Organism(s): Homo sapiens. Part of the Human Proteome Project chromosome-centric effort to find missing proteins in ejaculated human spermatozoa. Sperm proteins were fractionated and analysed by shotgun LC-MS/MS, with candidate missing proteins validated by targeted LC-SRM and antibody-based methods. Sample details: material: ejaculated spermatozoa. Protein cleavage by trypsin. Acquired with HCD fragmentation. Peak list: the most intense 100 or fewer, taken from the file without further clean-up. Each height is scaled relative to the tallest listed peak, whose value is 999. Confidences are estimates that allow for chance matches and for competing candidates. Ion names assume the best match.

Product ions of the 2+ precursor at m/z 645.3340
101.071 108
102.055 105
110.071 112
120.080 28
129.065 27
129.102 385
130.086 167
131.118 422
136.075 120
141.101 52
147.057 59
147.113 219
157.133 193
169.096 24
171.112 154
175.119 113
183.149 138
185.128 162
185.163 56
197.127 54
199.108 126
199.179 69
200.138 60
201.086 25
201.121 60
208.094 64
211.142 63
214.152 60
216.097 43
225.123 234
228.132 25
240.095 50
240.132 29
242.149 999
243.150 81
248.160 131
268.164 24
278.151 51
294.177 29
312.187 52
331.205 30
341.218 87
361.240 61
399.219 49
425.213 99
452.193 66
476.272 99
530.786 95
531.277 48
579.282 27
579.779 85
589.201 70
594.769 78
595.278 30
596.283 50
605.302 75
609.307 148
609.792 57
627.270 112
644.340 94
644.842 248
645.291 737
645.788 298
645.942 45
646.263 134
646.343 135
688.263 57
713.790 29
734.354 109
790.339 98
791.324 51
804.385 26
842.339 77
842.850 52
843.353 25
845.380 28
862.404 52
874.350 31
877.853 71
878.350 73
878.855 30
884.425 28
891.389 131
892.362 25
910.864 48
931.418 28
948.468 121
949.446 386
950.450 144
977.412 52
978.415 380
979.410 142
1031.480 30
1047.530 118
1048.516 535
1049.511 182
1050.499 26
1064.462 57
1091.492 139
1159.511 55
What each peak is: 101.071 -> Imm-Q, 102.055 -> Imm-E, 129.102 -> y1-H2O, 130.086 -> y1-NH3, 147.113 -> y1, 214.152 -> a2, 225.123 -> b2-NH3, 242.149 -> b2, 243.150 -> b2 13C, 248.160 -> y2, 341.218 -> b3, 361.240 -> y3, 476.272 -> y4, 579.779 -> y10-H2O++, 605.302 -> y5, 734.354 -> y6, 845.380 -> y7-NH3, 862.404 -> y7, 949.446 -> y8, 950.450 -> y8 13C, 1031.480 -> y9-NH3, 1048.516 -> y9, 1049.511 -> y9 13C
First choice: LQVSQQ(+0.98)EDITK, confident, 98%
Modifications: deamidation on Q6
Formula: C54H92N14O22
Matched intensity: 38%
Cleavages seen: 9 of 10
Precursor neutral mass: 1288.653 Da
Stretches of unproven order: L1-Q2